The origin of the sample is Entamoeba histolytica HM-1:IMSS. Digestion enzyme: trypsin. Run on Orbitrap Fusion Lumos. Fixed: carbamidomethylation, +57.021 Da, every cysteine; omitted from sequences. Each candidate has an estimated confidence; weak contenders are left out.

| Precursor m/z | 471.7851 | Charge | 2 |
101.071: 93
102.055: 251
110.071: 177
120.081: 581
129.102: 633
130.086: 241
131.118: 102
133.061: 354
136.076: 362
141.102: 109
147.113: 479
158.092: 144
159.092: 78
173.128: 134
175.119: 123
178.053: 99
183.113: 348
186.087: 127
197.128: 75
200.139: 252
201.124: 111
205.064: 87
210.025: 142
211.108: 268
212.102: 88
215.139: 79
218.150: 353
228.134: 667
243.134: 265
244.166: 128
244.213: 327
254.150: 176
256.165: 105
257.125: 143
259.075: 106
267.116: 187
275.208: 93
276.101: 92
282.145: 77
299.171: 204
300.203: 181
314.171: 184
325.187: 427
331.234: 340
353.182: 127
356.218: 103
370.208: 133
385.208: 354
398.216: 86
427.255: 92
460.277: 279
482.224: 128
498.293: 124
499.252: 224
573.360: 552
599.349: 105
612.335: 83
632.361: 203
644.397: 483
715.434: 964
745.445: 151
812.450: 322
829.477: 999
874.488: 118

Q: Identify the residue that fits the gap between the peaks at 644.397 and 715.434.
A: gap=71.037; residue=alanine (A); residue mass=71.037

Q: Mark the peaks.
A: 102.055 [immonium E] | 129.102 [y1-H2O] | 130.086 [y1-NH3] | 147.113 [y1] | 158.092 [int NA-CO] | 186.087 [int NA] | 200.139 [a2] | 201.124 [y2-NH3] | 211.108 [b2-NH3] | 215.139 [int LE-CO] | 218.150 [y2] | 228.134 [b2] | 243.134 [int LE] | 256.165 [int AAL] | 257.125 [int NAA] | 282.145 [b3-NH3] | 299.171 [b3] | 314.171 [int ALE] | 331.234 [y3] | 353.182 [b4-NH3] | 356.218 [int LEI] | 370.208 [b4] | 385.208 [int AALE] | 427.255 [int ALEI] | 460.277 [y4] | 573.360 [y5] | 612.335 [b6] | 644.397 [y6] | 715.434 [y7] | 812.450 [y8-NH3] | 829.477 [y8]

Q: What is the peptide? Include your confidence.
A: INAALEIAK
Confidence: 0.99
Lower-ranked matches: none found

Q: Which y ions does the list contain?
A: y1, y2, y3, y4, y5, y6, y7 and y8.

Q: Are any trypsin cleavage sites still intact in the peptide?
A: It has none.

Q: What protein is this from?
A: Filopodin, putative (EHI_167130, C4LYB3), residues 1170 to 1178.

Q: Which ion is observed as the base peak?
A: Ion: y8. m/z: 829.477. Corresponds to the last 8 residues (NAALEIAK), charge 1+.